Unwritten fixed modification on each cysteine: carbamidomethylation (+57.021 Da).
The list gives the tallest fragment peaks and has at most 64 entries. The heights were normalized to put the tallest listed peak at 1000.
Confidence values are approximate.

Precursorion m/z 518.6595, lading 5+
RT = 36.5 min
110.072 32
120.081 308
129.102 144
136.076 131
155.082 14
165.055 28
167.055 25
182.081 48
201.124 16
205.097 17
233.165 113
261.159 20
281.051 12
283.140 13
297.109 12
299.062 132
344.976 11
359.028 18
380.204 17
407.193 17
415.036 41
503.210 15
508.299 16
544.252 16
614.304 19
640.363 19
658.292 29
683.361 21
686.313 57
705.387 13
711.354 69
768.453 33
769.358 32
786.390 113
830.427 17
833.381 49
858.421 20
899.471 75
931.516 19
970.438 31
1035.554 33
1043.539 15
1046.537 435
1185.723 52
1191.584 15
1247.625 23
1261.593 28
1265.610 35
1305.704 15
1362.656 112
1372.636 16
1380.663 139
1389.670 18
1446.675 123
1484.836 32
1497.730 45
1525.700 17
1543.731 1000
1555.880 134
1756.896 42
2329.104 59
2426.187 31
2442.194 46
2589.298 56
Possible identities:
- FLKNHKYDPGQKYHFGKFGDY, probability 99%
Modified residues: none
Formula: C124H169N31O31
Theoretical neutral mass: 2588.2601 Da
Precursor error: +0.4 ppm
Bonds covered: 14 of 20
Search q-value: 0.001
Protein: Gastricsin (Pgc, Q9D7R7)
Location: 42-62
Protein's organism: Mus musculus
Measured neutral mass: 2588.261 Da
Marked peaks:
- 110.072: imm. H
- 120.081: imm. F
- 136.076: imm. Y
- 155.082: int PG
- 182.081: y1
- 205.097: int FG
- 233.165: a2
- 261.159: b2
- 283.140: int PGQ
- 297.109: y2
- 380.204: int KNH
- 407.193: int KYD
- 508.299: int KNHK
- 544.252: int HKYD
- 640.363: b5
- 686.313: y6
- 711.354: int PGQKYH
- 768.453: b6
- 833.381: y7
- 931.516: b7
- 970.438: y8
- 1046.537: b8
- 1261.593: y10
- 1372.636: y11-17
- 1389.670: y11
- 1446.675: y12
- 1525.700: y13-18
- 1543.731: y13
- 1756.896: b14
- 2329.104: y19
- 2442.194: y20

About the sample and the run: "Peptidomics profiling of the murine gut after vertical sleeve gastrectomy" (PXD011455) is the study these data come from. Organism(s): Mus musculus. Sample details: extract: 80% acetonitrile supernatant, HLB solid phase extraction, reduced and alkylated peptides. Enzyme: none (no digestion step). Mass spectrometer used: Q Exactive.